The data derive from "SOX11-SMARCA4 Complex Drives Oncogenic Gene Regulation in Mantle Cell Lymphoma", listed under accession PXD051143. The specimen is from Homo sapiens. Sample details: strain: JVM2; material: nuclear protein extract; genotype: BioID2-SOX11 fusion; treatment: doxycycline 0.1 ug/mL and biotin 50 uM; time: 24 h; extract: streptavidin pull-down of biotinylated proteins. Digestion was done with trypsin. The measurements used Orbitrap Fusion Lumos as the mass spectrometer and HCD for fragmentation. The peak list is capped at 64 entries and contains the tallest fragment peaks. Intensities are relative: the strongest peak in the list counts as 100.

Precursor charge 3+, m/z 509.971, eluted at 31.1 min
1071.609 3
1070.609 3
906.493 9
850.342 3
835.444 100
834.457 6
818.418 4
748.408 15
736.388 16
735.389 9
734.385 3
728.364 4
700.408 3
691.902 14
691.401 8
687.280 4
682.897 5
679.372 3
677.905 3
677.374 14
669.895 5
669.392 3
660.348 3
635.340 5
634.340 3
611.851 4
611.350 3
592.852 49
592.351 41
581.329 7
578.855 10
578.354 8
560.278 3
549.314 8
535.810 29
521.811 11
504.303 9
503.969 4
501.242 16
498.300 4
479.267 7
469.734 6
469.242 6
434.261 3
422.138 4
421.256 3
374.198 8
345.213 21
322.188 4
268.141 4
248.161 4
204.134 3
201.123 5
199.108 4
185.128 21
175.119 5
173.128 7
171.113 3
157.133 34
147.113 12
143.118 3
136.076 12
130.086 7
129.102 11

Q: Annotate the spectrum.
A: {"592.852": "b10++ isotope", "592.351": "b10++", "535.810": "b9++", "345.213": "y3", "147.113": "y1", "129.102": "y1-H2O", "691.401": "b12++", "374.198": "b6++", "130.086": "y1-NH3", "479.267": "b8++", "248.161": "y2", "268.141": "b2", "503.969": "p-H2O+++", "1071.609": "b9 isotope", "1070.609": "b9"}

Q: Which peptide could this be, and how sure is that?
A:
* (-17.03)-QRPRPEPLIIPTK: high
Likely also present: AISAQQVFR, 2+, precursor 510.28. Ions: y1 175.119, b2 185.128, y2 322.188, y3 421.256, y4 549.314, y5 677.374, y6 748.408, y7 835.444